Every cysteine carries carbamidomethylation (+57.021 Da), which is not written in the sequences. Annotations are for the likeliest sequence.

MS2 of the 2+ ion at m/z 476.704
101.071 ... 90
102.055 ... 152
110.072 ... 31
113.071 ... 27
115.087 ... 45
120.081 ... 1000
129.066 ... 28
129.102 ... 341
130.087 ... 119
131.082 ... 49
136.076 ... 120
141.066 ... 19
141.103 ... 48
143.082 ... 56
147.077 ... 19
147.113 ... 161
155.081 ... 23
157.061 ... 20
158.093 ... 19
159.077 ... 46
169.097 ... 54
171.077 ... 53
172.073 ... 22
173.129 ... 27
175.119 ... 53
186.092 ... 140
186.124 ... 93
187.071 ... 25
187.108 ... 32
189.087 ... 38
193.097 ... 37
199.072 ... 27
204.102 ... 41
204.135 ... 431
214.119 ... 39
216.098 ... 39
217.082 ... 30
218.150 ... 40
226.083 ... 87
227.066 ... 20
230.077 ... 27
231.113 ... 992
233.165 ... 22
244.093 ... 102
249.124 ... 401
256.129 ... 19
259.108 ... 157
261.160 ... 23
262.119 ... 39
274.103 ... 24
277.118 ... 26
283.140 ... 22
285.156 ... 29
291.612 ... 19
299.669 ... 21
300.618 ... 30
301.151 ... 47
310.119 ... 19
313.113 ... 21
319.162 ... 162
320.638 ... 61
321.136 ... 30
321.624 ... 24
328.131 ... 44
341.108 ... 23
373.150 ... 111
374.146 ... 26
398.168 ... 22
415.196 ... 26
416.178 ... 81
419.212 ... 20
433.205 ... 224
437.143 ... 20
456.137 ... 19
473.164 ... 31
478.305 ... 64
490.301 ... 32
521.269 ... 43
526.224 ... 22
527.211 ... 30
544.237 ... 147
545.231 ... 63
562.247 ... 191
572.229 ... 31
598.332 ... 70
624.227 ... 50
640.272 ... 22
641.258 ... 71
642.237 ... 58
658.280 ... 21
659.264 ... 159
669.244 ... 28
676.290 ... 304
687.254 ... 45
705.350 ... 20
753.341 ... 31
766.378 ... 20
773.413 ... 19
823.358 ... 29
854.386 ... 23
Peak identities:
y1 147.113
y2 204.135
y3 319.162
y4 433.205
y5 562.247
y6 676.290
y7 823.358
b2 277.118
y1-H2O 129.102
y1-NH3 130.087
y2-H2O 186.124
y2-NH3 187.108
y3-H2O 301.151
y4-H2O 415.196
y4-NH3 416.178
y5-H2O 544.237
y6-H2O 658.280
y6-NH3 659.264
b2-H2O 259.108
b3-H2O 373.150
a1 102.055
a2 249.124
internal NE-CO 216.098
internal NE-H2O 226.083
internal ND 230.077
internal NE 244.093
internal FN 262.119
internal NEND 473.164
imm. F 120.081
Proposed peptide: EFNENDGK
Chance of being right: 99%
Other candidates: none
Modified residues: none
Calculated mass: 951.3934 Da
Explained intensity: 57%
Bonds covered: 7 of 7
Protein match: Uncharacterized protein (D9Q98_001262, A0A9D4TZU2)
Position in protein: 40-47
Taxon: Chlorella vulgaris
Residues the ladder does not order: none

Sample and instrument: In terms of species, the sample is from Chlorella vulgaris. The sample: material: whole cells; treatment: spark discharge; extract: pellet; time: directly processed. enzyme=trypsin. Data were collected with HCD fragmentation on Q Exactive.